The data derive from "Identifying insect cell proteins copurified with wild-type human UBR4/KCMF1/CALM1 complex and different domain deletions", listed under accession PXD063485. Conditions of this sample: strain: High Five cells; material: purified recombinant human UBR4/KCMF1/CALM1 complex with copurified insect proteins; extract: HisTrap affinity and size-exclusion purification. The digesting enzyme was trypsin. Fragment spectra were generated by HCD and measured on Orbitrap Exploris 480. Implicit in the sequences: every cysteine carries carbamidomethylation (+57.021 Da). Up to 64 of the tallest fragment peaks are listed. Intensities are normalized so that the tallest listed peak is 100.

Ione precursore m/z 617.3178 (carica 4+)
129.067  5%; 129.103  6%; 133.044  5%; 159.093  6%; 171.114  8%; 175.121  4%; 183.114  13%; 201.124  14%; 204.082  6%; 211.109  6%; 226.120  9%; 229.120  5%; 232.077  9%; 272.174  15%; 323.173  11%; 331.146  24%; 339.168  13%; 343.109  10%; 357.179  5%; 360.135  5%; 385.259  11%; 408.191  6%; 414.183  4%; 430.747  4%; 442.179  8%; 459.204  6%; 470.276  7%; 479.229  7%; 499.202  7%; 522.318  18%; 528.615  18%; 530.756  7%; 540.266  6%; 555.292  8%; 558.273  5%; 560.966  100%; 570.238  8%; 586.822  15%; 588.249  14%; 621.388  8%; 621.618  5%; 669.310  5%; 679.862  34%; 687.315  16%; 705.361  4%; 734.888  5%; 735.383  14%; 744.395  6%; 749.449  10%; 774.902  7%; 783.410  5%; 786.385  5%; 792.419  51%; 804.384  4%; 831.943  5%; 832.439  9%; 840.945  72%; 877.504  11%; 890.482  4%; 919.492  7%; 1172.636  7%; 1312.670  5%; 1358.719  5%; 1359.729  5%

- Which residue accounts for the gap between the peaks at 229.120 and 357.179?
  gap=128.059; residue=glutamine (Q); residue mass=128.059

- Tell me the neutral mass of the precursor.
  2465.242 Da, calculated as (m/z − 1.00728) × 4.

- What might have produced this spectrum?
  EVQCAVVPPQWGTHQQVHLPR
Conf.: 99%
Alternative assignments: none

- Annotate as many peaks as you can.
  * 560.97 = y14^3
* 840.95 = y14^2
* 792.42 = y13^2
* 679.86 = y11^2
* 331.15 = int. CAV
* 528.62 = y13^3
* 522.32 = y4
* 687.32 = b6
* 272.17 = y2
* 586.82 = y10^2
* 201.12 = a2
* 588.25 = b5
* 735.38 = y12-NH3^2
* 339.17 = b3-H2O
* 323.17 = int. PPQ
* 385.26 = y3
* 877.50 = y7
* 749.45 = y6
* 226.12 = int. PQ
* 232.08 = int. CA
* 832.44 = y14-NH3^2
* 570.24 = b5-H2O
* 621.39 = y5
* 171.11 = int. AV
* 1172.64 = y10
* 499.20 = b4-H2O
* 459.20 = int. VQCA
* 204.08 = int. CA-CO
* 211.11 = b2-H2O
* 159.09 = Imm-W
* 1359.73 = y11 M+1
* 229.12 = b2
* 357.18 = b3
* 783.41 = y13-H2O^2
* 360.14 = int. QCA
* 831.94 = y14-H2O^2
* 669.31 = b6-H2O
* 133.04 = Imm-C(cam)
* 734.89 = y12-H2O^2
* 1358.72 = y11
* 786.39 = b7
* 175.12 = y1
* 430.75 = y7-NH3^2
* 890.48 = y15^2

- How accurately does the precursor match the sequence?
  m/z calculated: 617.3169. Resulting error: +1.4 ppm.

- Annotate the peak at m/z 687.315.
  Peak at m/z 687.315, assigned b6: the first 6 residues (EVQCAV), charge 1+.

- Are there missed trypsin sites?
  It has none.